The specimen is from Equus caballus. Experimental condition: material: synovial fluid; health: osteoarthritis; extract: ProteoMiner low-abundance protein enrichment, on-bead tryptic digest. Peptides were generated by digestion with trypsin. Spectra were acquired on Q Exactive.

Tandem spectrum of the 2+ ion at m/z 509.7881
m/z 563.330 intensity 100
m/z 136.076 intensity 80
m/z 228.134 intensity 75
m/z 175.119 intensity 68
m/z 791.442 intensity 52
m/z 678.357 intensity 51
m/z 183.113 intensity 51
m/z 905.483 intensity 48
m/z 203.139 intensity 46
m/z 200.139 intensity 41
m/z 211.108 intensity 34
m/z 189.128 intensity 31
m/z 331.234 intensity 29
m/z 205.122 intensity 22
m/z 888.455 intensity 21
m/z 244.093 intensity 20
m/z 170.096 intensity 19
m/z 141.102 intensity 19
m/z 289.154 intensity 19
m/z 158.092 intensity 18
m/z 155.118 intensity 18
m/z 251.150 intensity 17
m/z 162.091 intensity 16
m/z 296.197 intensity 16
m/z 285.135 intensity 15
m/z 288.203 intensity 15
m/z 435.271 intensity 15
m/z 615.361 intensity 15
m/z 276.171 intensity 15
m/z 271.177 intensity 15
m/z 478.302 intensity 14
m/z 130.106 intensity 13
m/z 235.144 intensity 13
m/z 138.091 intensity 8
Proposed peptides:
1) INIDQFLR (99%)
Error: +0.9 ppm; Intensity explained: 55%; Species: Equus caballus
Ions assigned:
m/z 563.330 intensity 100 ann y4
m/z 136.076 intensity 80 ann unknown
m/z 228.134 intensity 75 ann b2
m/z 175.119 intensity 68 ann y1
m/z 791.442 intensity 52 ann y6
m/z 678.357 intensity 51 ann y5
m/z 183.113 intensity 51 ann unknown
m/z 905.483 intensity 48 ann y7
m/z 203.139 intensity 46 ann unknown
m/z 200.139 intensity 41 ann a2
m/z 211.108 intensity 34 ann b2-NH3
m/z 189.128 intensity 31 ann unknown
m/z 331.234 intensity 29 ann unknown
m/z 205.122 intensity 22 ann unknown
m/z 888.455 intensity 21 ann y7-NH3
m/z 244.093 intensity 20 ann DQ internal
m/z 170.096 intensity 19 ann unknown
m/z 141.102 intensity 19 ann unknown
m/z 289.154 intensity 19 ann unknown
m/z 158.092 intensity 18 ann y1-NH3
m/z 155.118 intensity 18 ann unknown
m/z 251.150 intensity 17 ann unknown
m/z 162.091 intensity 16 ann unknown
m/z 296.197 intensity 16 ann unknown
m/z 285.135 intensity 15 ann unknown
m/z 288.203 intensity 15 ann y2
m/z 435.271 intensity 15 ann y3
m/z 615.361 intensity 15 ann unknown
m/z 276.171 intensity 15 ann unknown
m/z 271.177 intensity 15 ann y2-NH3
m/z 478.302 intensity 14 ann unknown
m/z 130.106 intensity 13 ann unknown
m/z 235.144 intensity 13 ann unknown
m/z 138.091 intensity 8 ann unknown